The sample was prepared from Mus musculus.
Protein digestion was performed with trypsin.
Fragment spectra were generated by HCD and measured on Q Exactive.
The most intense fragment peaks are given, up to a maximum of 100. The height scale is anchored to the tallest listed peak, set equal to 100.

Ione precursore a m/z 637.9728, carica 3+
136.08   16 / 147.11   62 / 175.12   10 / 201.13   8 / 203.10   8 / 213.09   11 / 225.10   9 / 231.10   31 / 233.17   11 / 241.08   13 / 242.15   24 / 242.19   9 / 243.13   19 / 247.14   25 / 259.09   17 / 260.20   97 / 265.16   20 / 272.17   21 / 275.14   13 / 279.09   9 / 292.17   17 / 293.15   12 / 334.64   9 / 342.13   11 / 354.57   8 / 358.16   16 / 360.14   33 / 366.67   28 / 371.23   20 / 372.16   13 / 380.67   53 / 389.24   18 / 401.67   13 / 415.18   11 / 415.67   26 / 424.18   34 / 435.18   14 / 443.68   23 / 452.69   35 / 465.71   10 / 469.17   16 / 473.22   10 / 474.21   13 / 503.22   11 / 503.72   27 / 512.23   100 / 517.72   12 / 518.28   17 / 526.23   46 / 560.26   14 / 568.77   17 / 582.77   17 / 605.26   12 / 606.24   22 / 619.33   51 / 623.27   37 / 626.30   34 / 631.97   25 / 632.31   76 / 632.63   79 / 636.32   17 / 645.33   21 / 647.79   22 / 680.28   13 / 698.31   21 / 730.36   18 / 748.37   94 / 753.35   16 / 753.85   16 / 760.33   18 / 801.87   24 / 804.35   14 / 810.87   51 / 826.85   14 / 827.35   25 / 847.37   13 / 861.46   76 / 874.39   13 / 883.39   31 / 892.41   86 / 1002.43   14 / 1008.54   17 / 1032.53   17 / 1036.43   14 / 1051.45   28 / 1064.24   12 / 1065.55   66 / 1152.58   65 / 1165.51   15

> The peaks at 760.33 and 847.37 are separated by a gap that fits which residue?
The spacing comes out at 87.04. That corresponds to serine (S), residue mass 87.03.

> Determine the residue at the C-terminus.
K (lysine).

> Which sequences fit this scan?
- KYDTDHSGFIETEELK - confident, 99%

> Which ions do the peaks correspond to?
imm. Y	136.08
y1	147.11
internal ET-CO	203.10
internal ET-H2O	213.09
internal HS	225.10
internal ET	231.10
internal EE-H2O	241.08
y2-H2O	242.19
internal IE	243.13
internal EE	259.09
y2	260.20
b2-NH3	275.14
b2	292.17
internal ETE-H2O	342.13
internal ETE	360.14
y3-H2O	371.23
b6-NH3++	372.16
b6++	380.67
y3	389.24
b7-H2O++	415.18
b7-NH3++	415.67
b7++	424.18
b8-H2O++	443.68
b8++	452.69
internal DTDH	469.17
b9-NH3++	517.72
y4	518.28
b9++	526.23
b10++	582.77
b5-H2O	605.26
b5-NH3	606.24
y5	619.33
b5	623.27
precursor-H2O+++	631.97
precursor-NH3+++	632.31
y11-H2O++	636.32
y11++	645.33
y6-H2O	730.36
y6	748.37
y13++	753.35
b6	760.33
y14-H2O++	801.87
y14++	810.87
b14++	826.85
b14++ isotope	827.35
b7	847.37
y7	861.46
b15-H2O++	874.39
b15++	883.39
y15++	892.41
y8	1008.54
b9	1051.45
y9	1065.55
y10	1152.58

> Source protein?
Calbindin (Calb1, P12658), residues 109 to 124.